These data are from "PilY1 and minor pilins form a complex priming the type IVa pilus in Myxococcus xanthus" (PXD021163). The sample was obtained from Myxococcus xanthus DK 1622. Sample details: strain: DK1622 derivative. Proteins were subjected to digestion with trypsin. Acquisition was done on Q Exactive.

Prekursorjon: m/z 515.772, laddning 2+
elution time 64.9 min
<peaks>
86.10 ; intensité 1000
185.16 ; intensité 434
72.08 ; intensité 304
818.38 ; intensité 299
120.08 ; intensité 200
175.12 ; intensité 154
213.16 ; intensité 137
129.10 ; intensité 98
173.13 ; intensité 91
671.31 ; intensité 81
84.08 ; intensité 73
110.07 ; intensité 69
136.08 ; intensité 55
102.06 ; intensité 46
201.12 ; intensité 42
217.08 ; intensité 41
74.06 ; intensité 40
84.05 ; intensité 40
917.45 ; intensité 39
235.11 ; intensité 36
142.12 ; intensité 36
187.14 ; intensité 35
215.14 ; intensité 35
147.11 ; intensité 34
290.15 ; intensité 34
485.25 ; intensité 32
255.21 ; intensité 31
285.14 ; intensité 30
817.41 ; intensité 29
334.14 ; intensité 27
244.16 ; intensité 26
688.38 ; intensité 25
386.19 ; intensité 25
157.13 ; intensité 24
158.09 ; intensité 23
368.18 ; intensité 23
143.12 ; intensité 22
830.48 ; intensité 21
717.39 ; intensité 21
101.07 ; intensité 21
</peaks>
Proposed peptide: IVFGEFYR - firm, 99%
PTMs: none | Monoisotopic mass: 1029.5284 Da | Share of listed intensity explained: 75% | Bonds covered: 5 of 7 | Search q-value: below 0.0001 | Observed mass: 1029.529 Da | Order taken from the database: G4-E5, F6-Y7
Explained peaks: 86.10 (immonium L/I); 185.16 (a(2)); 72.08 (immonium V); 818.38 (y(6)); 120.08 (immonium F); 175.12 (y(1)); 213.16 (b(2)); 671.31 (y(5)); 136.08 (immonium Y); 102.06 (immonium E); 84.05 (immonium E-H2O); 917.45 (y(7)); 485.25 (y(3)); 334.14 (internal FGE); 158.09 (y(1)-NH3)